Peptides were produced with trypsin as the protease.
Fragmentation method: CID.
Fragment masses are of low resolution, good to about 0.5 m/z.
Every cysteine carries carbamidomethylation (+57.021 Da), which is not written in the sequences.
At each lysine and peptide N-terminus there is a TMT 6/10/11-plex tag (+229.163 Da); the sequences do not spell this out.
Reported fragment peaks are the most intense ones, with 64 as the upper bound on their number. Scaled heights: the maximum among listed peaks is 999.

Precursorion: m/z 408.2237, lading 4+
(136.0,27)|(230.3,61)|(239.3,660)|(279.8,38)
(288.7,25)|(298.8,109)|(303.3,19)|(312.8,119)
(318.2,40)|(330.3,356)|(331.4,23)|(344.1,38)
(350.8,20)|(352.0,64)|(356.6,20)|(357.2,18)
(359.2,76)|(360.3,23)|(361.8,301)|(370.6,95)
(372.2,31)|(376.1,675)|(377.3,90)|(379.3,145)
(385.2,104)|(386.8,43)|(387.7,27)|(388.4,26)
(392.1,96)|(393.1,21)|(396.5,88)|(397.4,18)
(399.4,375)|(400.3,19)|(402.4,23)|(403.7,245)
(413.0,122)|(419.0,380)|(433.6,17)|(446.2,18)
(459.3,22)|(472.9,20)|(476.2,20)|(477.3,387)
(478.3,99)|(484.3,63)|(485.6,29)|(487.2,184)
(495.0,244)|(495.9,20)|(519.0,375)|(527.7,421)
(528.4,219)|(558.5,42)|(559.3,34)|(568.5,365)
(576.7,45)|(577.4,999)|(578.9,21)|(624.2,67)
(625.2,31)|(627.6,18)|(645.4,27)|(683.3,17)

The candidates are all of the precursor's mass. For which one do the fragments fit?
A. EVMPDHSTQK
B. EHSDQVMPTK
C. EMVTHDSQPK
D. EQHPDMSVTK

EQHPDMSVTK, choice D. Matched b and y ions per candidate: 5 for A, 9 for B, 6 for C and 15 for D.

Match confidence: 0.99
Peak annotations: y1 (376.1), y2 (477.3), y2 2+ (239.3), b2 (487.2), b3 (624.2), b3 2+ (312.8), b5 2+ (419.0), b6 2+ (484.3), b7 2+ (527.7), b8 2+ (577.4), y4-H2O (645.4), p-H2O 4+ (403.7), y1 isotope (377.3), y2 isotope (478.3), b3 isotope (625.2)